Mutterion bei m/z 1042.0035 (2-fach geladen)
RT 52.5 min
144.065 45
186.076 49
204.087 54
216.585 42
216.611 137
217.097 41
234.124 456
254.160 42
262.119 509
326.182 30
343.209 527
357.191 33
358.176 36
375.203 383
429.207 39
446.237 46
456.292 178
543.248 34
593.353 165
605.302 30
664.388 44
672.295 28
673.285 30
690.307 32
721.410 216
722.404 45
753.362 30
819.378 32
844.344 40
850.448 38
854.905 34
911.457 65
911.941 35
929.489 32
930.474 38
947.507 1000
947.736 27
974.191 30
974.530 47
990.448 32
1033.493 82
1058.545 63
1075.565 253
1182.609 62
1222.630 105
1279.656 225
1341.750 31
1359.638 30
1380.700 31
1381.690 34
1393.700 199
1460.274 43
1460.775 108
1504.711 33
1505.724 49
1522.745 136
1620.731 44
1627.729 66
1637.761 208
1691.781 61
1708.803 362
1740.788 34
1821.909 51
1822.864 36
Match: NFIADENGFQPEGAHLPRA
How sure: very strong
Competing matches: n/a
Calculated mass: 2081.9919 Da
Mass error: +0.3 ppm
Share of listed intensity explained: 84%
Protein's organism: Hermetia illucens
Residues the ladder does not order: N1-F2, P17-A19
Fragment ions:
144.065 45 none
186.076 49 none
204.087 54 none
216.585 42 none
216.611 137 none
217.097 41 none
234.124 456 a2
254.160 42 internal PR
262.119 509 b2
326.182 30 y3-NH3
343.209 527 y3
357.191 33 b3-H2O
358.176 36 b3-NH3
375.203 383 b3
429.207 39 none
446.237 46 b4
456.292 178 y4
543.248 34 none
593.353 165 y5
605.302 30 internal PEGAHL
664.388 44 y6
672.295 28 b6-H2O
673.285 30 b6-NH3
690.307 32 b6
721.410 216 y7
722.404 45 none
753.362 30 y14-NH3++
819.378 32 y15++
844.344 40 b8-NH3
850.448 38 y8
854.905 34 y16++
911.457 65 y17++
911.941 35 none
929.489 32 y9-H2O
930.474 38 y9-NH3
947.507 1000 y9
947.736 27 none
974.191 30 none
974.530 47 none
990.448 32 none
1033.493 82 precursor-NH3++
1058.545 63 y10-NH3
1075.565 253 y10
1182.609 62 none
1222.630 105 y11
1279.656 225 y12
1341.750 31 none
1359.638 30 none
1380.700 31 none
1381.690 34 none
1393.700 199 y13
1460.274 43 none
1460.775 108 none
1504.711 33 none
1505.724 49 y14-NH3
1522.745 136 y14
1620.731 44 y15-NH3
1627.729 66 b15
1637.761 208 y15
1691.781 61 y16-NH3
1708.803 362 y16
1740.788 34 b16
1821.909 51 none
1822.864 36 none

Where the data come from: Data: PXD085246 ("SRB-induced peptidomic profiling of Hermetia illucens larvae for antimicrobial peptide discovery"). The sample under study is from Hermetia illucens. Whole larvae collected 24 h after injection were ground in liquid nitrogen and lysed in 8 M urea with protease inhibitor, sonicated and centrifuged; peptides were collected by ultrafiltration and analysed by EASY-nLC 1200 nanoLC-MS/MS on a Q Exactive HF-X. Sample details: material: whole larvae; time: fifth-instar larvae, 24 h after challenge; treatment: untreated control; extract: 8 M urea lysate, ultrafiltration filtrate (peptides). Digestion enzyme: none used. Instrument and fragmentation method: Q Exactive HF-X, HCD.